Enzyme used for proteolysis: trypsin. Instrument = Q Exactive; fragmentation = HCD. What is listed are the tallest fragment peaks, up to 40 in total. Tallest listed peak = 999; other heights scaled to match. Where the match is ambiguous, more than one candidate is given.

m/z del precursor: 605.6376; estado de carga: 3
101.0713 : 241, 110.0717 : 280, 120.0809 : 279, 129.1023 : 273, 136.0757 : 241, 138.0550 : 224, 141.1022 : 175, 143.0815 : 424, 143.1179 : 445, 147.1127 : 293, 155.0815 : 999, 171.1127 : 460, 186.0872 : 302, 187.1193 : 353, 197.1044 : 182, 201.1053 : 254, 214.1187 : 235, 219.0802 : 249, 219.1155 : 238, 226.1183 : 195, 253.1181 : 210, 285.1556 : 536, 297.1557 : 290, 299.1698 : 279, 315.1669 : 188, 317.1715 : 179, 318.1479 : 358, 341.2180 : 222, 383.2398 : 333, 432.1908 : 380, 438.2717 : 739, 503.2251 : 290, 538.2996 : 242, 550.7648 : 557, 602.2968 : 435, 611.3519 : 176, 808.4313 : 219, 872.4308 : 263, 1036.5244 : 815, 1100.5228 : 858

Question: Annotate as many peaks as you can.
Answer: y(1) 147.1127 | y(3) 383.2398 | y(5) 611.3519 | y(7) 872.4308 | y(9) 1100.5228 | y(9) 2+ 550.7648 | b(2) 171.1127 | b(3) 318.1479 | b(6) 602.2968 | y(1)-H2O 129.1023 | y(7)-CH4SO 808.4313 | y(9)-CH4SO 1036.5244 | b(6)-CH4SO 538.2996 | a(2) 143.1179 | int. VNA 285.1556 | int. NAI 299.1698 | int. AM(+15.99)VN 432.1908 | imm. H 110.0717

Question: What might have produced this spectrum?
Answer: VAM(+15.99)VNAIPMNM(+15.99)LDHVK (prob. 95%) / VAM(+15.99)VNAIPM(+15.99)NMLDHVK (prob. 5%)
The peaks do not settle the modification site.

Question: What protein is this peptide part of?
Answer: FACT complex subunit spt16 (dre4, Q8IRG6), residues 874 to 889.